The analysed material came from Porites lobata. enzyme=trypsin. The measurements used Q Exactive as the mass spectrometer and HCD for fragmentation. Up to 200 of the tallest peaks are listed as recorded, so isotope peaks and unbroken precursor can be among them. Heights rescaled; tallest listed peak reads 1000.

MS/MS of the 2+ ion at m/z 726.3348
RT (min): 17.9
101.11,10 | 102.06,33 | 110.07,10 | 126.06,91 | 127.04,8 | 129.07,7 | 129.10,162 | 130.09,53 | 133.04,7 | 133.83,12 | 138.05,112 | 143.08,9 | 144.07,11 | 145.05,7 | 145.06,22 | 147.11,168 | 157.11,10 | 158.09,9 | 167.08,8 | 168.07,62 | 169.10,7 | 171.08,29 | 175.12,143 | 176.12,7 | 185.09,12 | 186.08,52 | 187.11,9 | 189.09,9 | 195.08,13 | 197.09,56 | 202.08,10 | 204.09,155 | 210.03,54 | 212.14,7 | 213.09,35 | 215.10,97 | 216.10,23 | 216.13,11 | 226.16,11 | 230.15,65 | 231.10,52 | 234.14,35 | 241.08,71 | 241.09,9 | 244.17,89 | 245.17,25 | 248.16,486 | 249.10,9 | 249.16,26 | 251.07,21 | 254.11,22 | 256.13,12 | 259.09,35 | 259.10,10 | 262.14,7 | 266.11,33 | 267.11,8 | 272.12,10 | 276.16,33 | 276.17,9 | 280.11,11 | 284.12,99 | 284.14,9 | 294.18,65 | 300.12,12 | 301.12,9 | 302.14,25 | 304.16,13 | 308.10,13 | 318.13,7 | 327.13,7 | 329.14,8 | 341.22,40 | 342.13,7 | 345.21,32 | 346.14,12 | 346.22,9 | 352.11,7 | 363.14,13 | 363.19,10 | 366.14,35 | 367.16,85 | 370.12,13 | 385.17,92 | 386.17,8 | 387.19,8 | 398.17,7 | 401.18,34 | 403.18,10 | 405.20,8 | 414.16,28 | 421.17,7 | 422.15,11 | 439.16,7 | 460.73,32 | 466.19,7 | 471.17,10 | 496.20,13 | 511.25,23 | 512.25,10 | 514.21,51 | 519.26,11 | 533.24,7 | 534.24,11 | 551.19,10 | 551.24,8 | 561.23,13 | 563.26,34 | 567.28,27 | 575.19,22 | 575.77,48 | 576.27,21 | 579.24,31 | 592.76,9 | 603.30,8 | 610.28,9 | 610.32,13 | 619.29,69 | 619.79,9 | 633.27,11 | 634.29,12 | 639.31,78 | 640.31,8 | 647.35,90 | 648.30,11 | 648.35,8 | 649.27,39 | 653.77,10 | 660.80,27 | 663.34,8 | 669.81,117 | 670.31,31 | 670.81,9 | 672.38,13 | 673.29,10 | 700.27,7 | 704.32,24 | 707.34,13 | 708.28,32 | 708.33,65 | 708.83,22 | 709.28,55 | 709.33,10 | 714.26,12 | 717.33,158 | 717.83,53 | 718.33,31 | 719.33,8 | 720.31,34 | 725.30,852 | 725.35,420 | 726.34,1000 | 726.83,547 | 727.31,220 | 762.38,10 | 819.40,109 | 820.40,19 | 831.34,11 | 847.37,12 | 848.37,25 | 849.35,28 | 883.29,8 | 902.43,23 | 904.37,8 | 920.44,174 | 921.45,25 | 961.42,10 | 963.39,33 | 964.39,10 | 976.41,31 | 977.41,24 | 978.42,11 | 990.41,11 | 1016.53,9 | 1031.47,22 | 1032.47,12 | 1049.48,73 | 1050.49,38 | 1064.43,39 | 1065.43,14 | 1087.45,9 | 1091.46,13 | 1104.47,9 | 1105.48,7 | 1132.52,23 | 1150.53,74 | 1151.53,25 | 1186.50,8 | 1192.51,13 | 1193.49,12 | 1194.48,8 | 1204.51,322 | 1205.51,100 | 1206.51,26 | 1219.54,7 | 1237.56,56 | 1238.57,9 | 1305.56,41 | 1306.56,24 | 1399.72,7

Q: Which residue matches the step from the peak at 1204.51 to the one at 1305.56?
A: The residue matching the gap of 101.05 is threonine (T), residue mass 101.05.

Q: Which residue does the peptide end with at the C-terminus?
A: Lysine (K).

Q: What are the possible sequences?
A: [+42.0106]-ATSTETGDRQDTK - near certain

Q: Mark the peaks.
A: 726.34 = precursor(2+), 726.83 = precursor(2+) 13C, 248.16 = y2, 1204.51 = b11, 920.44 = y8, 147.11 = y1, 129.10 = y1-H2O, 717.33 = precursor-H2O(2+), 669.81 = y12(2+), 819.40 = y7, 1205.51 = b11 13C, 284.12 = b3-H2O, 215.10 = b2, 385.17 = b4-H2O, 647.35 = y5, 1150.53 = y10, 1049.48 = y9, 619.29 = y11(2+), 230.15 = y2-H2O, 197.09 = b2-H2O, 1237.56 = y11, 717.83 = precursor-H2O(2+) 13C, 130.09 = y1-NH3, 231.10 = internal TE, 514.21 = b5-H2O, 575.77 = y10(2+), 1305.56 = b12, 1050.49 = y9 13C, 213.09 = internal TE-H2O, 102.06 = Imm-E, 460.73 = y8(2+), 670.31 = y12(2+) 13C, 718.33 = precursor-H2O(2+) 13C2, 171.08 = internal TS-H2O, 660.80 = y12-H2O(2+), 1206.51 = b11 13C2, 249.16 = y2 13C, 302.14 = b3, 1151.53 = y10 13C, 921.45 = y8 13C, 1306.56 = b12 13C, 902.43 = y8-H2O, 1132.52 = y10-H2O, 1031.47 = y9-H2O, 576.27 = y10(2+) 13C, 820.40 = y7 13C, 1032.47 = y9-H2O 13C, 300.12 = internal STE-H2O, 633.27 = b6, 403.18 = b4, 961.42 = b9, 101.11 = Imm-K, 363.19 = y3, 619.79 = y11(2+) 13C, 189.09 = internal TS, 670.81 = y12(2+) 13C2, 187.11 = a2, 610.28 = y11-H2O(2+), 1238.57 = y11 13C, 1186.50 = b11-H2O, 386.17 = b4-H2O 13C, 648.35 = y5 13C, 318.13 = internal STE

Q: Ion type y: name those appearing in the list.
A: y1, y2, y3, y5, y7, y8, y9, y10, y11 and y12.